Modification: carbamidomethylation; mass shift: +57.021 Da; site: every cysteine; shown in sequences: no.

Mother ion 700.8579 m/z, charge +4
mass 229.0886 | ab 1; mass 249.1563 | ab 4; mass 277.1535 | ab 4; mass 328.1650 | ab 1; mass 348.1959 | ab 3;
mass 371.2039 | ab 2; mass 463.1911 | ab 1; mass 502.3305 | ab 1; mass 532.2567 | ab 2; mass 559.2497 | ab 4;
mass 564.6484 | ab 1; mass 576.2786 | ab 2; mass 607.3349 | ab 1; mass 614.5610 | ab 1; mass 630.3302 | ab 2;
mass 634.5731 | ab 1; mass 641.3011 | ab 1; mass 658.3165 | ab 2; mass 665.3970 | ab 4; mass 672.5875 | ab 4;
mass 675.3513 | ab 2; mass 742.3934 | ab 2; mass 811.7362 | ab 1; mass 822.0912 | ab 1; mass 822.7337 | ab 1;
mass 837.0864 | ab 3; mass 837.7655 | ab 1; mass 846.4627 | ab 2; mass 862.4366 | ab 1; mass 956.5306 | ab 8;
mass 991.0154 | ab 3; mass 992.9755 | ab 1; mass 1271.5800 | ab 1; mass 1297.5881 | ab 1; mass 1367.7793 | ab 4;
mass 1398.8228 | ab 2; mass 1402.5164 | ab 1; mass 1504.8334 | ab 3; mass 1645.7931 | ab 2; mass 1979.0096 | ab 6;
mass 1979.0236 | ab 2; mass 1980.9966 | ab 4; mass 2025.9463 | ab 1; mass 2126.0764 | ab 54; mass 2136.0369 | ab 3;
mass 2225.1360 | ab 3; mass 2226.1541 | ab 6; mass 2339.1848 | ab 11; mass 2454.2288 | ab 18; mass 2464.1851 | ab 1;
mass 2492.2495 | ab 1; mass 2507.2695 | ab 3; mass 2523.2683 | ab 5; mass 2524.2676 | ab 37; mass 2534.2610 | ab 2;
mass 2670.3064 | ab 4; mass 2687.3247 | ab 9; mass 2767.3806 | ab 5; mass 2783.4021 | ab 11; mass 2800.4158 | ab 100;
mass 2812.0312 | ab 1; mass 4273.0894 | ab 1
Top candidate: LYANNVFCQWHIQGLPGHYLTIR
Conf.: 0.99
Lower-ranked matches: none in contention
Modified residues: only the fixed ones
Molecular formula: C130H190N36O32S
Precursor error: -1.5 ppm
Matched intensity: 76%
Source protein: Cubilin (Cubn, Q9JLB4)
Taxon: Mus musculus
Interpreted peaks: p (2800.4158); y17 (2126.0764); y21 (2524.2676); y19 (2339.1848); y22 (2687.3247); y8 (956.5306); y16 (1979.0096); y18 isotope (2226.1541); y22++++ (672.5875); b5-NH3 (559.2497); y22-NH3 (2670.3064); y5 (665.3970); a2 (249.1563); y12 (1367.7793); b2 (277.1535); y21-NH3 (2507.2695); b18 (2136.0369); b3 (348.1959); y18 (2225.1360); y13 (1504.8334); b6-NH3 (658.3165); b5 (576.2786); b6 (675.3513); y18+++ (742.3934); y4 (502.3305); internal YANN (463.1911)

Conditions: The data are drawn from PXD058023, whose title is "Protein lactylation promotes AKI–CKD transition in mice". Biological source: Mus musculus. Conditions of this sample: material: kidney. Cleaved with trypsin. MS/MS acquired on timsTOF Pro. Charge deconvolution was applied to those fragments whose charge was readable.